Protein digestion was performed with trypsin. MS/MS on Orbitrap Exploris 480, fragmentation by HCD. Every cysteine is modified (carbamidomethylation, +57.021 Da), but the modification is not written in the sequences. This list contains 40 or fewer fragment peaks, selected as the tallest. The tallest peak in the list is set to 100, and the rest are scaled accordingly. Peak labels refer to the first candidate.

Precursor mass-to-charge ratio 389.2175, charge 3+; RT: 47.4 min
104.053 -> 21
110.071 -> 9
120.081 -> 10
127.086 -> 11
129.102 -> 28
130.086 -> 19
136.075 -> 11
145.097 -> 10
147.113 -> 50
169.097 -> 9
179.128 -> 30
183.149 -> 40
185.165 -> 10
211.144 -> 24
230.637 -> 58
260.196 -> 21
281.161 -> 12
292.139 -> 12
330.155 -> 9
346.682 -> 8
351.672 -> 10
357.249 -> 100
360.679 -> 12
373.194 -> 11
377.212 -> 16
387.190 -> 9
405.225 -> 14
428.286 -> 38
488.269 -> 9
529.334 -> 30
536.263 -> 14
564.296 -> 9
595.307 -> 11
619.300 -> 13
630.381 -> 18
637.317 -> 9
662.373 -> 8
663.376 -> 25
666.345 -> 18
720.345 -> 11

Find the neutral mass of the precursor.
1164.631 Da; that is (m/z − 1.00728) times 3.

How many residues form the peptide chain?
The peptide is 11 residues long.

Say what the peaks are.
mz,ion
147.113,y1
260.196,y2
357.249,y3
179.128,y3^2
428.286,y4
529.334,y5
630.381,y6
292.139,b3
405.225,b4
536.263,b5
637.317,b6
129.102,y1-18
130.086,y1-17
619.300,b6-18
720.345,b7-18
360.679,b7-18^2
127.086,a2
169.097,int(AP)
183.149,int(PI-28)
211.144,int(PI)
104.053,immonium M
110.071,immonium H

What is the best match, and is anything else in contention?
GPHLMTTAPIK (near certain)

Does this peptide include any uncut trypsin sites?
The peptide contains none.

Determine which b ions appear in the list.
b3, b4, b5 and b6.